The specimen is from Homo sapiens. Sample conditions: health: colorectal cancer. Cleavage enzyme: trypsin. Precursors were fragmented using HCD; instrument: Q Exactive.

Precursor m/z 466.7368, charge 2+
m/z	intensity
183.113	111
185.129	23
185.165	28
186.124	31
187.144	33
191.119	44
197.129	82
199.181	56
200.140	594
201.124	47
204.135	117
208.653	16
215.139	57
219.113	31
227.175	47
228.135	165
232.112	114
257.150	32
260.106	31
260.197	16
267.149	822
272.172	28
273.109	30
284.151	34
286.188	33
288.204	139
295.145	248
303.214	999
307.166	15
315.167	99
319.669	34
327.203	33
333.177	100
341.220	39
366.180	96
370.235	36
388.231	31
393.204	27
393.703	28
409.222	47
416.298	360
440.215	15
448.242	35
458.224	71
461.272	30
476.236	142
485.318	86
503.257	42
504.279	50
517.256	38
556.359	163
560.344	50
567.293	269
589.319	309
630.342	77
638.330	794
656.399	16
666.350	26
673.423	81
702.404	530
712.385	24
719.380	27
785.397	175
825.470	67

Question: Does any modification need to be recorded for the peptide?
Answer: Yes. Reportable: trioxidation on C4.

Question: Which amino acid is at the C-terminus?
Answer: Arginine (R)

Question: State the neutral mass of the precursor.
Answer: First m/z − 1.00728, then × 2: 931.459 Da.

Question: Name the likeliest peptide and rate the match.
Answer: FFAC(+47.98)IKR
Assignment confidence: fairly high, 90%

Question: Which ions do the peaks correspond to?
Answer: 303.214 [y2]; 416.298 [y3]; 567.293 [y4]; 284.151 [y4(2+)]; 638.330 [y5]; 319.669 [y5(2+)]; 785.397 [y6]; 393.204 [y6(2+)]; 295.145 [b2]; 366.180 [b3]; 286.188 [y2-NH3]; 267.149 [a2]; 458.224 [precursor-NH3(2+)]; 191.119 [internal FA-CO]; 219.113 [internal FA]

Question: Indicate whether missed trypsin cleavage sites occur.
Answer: 1, on the C-terminal side of K6.

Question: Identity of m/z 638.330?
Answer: The ion y5 gives the peak at m/z 638.330; it corresponds to the last 5 residues (ACIKR), charge 1+.